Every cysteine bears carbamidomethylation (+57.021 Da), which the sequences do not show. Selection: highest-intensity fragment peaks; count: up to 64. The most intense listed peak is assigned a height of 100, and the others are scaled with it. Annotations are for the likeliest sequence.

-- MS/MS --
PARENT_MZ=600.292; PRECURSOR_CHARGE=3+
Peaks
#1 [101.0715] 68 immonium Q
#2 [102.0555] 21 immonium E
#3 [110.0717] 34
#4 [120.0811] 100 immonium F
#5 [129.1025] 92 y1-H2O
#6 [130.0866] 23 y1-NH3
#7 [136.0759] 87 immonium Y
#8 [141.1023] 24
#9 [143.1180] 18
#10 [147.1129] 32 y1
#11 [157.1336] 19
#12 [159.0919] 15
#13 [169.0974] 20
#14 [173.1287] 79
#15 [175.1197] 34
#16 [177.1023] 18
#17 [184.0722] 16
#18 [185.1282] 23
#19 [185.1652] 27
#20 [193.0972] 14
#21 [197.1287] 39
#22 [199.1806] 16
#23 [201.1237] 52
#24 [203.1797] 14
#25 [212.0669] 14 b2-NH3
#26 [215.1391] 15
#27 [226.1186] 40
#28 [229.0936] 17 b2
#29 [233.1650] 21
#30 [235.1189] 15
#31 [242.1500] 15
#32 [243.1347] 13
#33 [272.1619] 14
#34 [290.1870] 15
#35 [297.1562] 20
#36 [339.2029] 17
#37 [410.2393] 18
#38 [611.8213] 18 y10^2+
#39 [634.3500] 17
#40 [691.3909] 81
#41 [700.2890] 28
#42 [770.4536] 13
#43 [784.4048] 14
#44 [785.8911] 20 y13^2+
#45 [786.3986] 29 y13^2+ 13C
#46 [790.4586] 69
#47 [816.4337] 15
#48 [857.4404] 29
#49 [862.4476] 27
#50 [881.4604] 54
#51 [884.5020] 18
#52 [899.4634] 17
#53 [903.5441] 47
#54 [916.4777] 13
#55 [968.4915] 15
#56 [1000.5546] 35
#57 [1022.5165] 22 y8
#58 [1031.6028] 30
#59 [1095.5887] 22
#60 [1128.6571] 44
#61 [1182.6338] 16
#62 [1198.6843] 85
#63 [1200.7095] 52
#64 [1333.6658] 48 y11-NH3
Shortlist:
  NNGYQSIEELKDNFK	0.90
Molecular formula: C78H119N21O28
Theoretical neutral mass: 1797.8533 Da
Cleavages seen: 4 of 14
Source protein: Bromodomain-containing protein 7 (BRD7, Q5ZKG2)
Residues: 187-201
Organism: Gallus gallus

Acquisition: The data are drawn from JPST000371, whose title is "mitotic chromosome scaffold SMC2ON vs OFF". Sample species: Gallus gallus. Conditions of this sample: material: mitotic chromosome scaffold; silac mix: SMC2 on versus SMC2 off. Cleaved with trypsin. Instrument of acquisition: LTQ Orbitrap Velos.